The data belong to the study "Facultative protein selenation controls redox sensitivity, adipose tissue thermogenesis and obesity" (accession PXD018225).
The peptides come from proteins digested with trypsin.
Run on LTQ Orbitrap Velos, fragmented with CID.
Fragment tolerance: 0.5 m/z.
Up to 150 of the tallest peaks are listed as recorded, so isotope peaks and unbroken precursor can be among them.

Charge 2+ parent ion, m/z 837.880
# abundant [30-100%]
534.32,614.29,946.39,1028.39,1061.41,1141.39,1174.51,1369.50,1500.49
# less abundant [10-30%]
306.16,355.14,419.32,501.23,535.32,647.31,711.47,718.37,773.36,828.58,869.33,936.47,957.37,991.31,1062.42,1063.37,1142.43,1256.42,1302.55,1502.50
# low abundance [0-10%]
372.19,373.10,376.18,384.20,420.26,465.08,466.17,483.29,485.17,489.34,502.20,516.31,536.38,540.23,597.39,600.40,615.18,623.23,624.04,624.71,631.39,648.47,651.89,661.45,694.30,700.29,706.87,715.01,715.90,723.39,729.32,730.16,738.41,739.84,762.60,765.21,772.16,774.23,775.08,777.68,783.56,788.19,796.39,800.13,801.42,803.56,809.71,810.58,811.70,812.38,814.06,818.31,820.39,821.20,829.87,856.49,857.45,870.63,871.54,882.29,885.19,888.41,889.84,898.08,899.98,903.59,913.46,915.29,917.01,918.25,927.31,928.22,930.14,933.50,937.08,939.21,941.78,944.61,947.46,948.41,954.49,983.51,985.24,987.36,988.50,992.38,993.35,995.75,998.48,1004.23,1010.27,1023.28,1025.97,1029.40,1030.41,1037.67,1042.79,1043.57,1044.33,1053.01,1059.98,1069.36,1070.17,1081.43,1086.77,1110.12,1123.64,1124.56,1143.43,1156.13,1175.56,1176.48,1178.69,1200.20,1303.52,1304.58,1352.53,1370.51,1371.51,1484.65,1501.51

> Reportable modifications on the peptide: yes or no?
Yes; acetylation on the N-terminus and N-ethylmaleimide on C7.

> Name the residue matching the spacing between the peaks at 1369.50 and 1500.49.
With a residue mass of 131.04, methionine (M) matches the gap of 130.99.

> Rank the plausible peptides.
1. (+42.01)-SDQQLDC(+125.05)ALDLMR (prob. 99%)

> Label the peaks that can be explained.
306.16 y2 | 355.14 b3-H2O | 419.32 y3 | 420.26 y3 M+1 | 501.23 b4 | 502.20 b4 M+1 | 534.32 y4 | 535.32 y4 M+1 | 614.29 b5 | 615.18 b5 M+1 | 647.31 y5 | 648.47 y5 M+1 | 700.29 y6-H2O | 718.37 y6 | 729.32 b6 | 730.16 b6 M+1 | 773.36 y12^2 | 946.39 y7 | 947.46 y7 M+1 | 957.37 b7 | 1028.39 b8 | 1029.40 b8 M+1 | 1061.41 y8 | 1062.42 y8 M+1 | 1141.39 b9 | 1142.43 b9 M+1 | 1174.51 y9 | 1175.56 y9 M+1 | 1256.42 b10 | 1302.55 y10 | 1303.52 y10 M+1 | 1352.53 b11-NH3 | 1369.50 b11 | 1370.51 b11 M+1 | 1500.49 b12 | 1501.51 b12 M+1